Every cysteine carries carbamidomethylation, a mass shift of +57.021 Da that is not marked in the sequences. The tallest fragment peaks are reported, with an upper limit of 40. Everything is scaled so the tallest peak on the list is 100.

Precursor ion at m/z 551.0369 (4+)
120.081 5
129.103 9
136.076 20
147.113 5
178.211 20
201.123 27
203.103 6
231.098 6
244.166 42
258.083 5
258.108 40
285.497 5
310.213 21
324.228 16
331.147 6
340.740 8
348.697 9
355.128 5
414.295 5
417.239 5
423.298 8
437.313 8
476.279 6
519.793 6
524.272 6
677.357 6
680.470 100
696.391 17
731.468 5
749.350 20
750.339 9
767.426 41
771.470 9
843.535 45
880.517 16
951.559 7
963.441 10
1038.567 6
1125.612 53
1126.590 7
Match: TEKFENVDISSAIAHLMAPK (99%)
Mods: none
Molecular formula: C97H157N25O31S
Theoretical neutral mass: 2200.1198 Da
Cleavages seen: 12 of 19
Source protein: FACT complex subunit (LOC113504542, A0A7E5WQQ8)
Position in protein: 160-179
Organism: Trichoplusia ni
Precursor neutral mass: 2200.118 Da
Order not fixed by the main ion series: T1-E2, K3-N6, H15-A18
Assignments:
imm F	120.081
y1-H2O	129.103
y1	147.113
int(IS)	201.123
a2	203.103
b2	231.098
y2	244.166
y6^2	348.697
y9^2	476.279
y10^2	519.793
y13^2	677.357
y6	696.391
b6	749.350
y7	767.426
y8	880.517
y9	951.559
b8	963.441
y10	1038.567
y11	1125.612

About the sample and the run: The study covers Spodoptera frugiperda and Trichoplusia ni. Conditions of this sample: strain: High Five; material: cells; extract: tryptic peptides, high pH reversed-phase prefractionated; method: MaxQuant Andromeda peak list, HCD FTMS. Digestion protease: trypsin. The software merged each recognised isotope cluster into one peak at charge 1.